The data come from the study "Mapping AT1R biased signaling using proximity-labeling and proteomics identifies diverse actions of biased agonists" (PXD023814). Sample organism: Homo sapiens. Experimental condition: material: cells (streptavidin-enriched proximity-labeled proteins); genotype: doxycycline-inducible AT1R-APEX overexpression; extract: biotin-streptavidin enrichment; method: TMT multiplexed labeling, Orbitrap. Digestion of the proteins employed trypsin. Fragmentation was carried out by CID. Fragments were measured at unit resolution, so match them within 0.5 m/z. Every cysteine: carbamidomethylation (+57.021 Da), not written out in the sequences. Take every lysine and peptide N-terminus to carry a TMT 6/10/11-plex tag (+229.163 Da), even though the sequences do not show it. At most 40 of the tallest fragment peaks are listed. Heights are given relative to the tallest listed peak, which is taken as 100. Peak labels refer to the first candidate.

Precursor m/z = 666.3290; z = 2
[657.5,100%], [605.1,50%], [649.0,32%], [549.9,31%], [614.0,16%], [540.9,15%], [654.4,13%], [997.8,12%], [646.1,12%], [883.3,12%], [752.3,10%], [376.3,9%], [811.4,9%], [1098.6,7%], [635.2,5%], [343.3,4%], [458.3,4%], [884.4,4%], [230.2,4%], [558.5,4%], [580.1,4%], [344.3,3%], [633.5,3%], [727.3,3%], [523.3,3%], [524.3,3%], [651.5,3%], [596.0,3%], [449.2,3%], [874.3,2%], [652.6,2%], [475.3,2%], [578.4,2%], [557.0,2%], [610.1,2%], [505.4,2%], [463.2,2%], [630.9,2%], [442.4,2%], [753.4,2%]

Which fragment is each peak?
449.2 [y4] | 580.1 [y5] | 727.3 [y6] | 874.3 [y7] | 458.3 [b2] | 605.1 [b3] | 752.3 [b4] | 883.3 [b5] | 1098.6 [b7] | 657.5 [prec-H2O++] | 753.4 [b4 isotope] | 884.4 [b5 isotope]

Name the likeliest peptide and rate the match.
EVFFMNTQS - 99%